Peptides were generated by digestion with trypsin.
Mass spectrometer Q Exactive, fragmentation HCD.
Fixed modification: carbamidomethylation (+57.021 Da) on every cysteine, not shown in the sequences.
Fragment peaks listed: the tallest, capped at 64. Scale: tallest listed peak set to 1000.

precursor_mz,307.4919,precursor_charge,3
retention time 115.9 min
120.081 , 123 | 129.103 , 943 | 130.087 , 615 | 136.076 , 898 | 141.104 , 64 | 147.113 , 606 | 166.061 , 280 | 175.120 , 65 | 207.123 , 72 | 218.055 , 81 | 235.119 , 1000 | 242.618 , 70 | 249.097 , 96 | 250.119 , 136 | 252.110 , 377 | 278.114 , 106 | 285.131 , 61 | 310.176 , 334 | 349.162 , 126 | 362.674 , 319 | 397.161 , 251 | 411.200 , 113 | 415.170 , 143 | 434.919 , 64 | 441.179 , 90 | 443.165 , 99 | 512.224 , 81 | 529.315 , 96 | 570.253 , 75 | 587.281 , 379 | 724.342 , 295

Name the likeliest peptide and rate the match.
1) VPHNYYK, probability 0.99

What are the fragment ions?
y1: 147.113
y2: 310.176
y4: 587.281
y5: 724.342
y5++: 362.674
y6++: 411.200
y1-H2O: 129.103
y1-NH3: 130.087
y4-NH3: 570.253
int PH-CO: 207.123
int PH: 235.119
int NY-CO: 250.119
int HN: 252.110
int NY: 278.114
int PHN: 349.162
int HNY: 415.170
int NYY: 441.179
int PHNY: 512.224
Y immonium: 136.076

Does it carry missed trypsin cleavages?
No, none.

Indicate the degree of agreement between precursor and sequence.
The deviation from the calculated m/z of 307.4923 is -1.4 ppm.

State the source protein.
Mucin-2 (Fcgbpl1, E9PVG8), residues 960 to 966.